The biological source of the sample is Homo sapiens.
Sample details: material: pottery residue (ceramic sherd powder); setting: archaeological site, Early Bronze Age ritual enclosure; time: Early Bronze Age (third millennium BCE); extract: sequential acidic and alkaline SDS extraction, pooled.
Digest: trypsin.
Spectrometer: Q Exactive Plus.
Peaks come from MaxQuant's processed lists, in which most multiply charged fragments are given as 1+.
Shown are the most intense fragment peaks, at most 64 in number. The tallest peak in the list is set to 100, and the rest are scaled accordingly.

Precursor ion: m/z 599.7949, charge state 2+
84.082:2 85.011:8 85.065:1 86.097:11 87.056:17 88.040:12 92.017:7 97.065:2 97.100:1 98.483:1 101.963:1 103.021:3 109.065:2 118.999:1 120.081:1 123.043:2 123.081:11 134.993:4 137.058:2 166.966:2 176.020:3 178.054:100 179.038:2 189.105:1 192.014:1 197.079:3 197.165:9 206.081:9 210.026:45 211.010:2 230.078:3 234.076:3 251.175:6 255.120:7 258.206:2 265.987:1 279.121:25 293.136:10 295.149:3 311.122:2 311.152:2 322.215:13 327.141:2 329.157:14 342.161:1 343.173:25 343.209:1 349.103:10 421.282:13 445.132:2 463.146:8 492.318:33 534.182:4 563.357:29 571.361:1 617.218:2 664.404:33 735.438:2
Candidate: SMEDPFFVVK
ID confidence: weak, 60%
Close rivals: anything else (weak, 40%)
Measured neutral mass: 1197.575 Da
Interpreted peaks: immonium K-NH3 at 84.082, immonium D at 88.040, immonium F at 120.081, b4-H2O at 445.132, b4 at 463.146, y4 at 492.318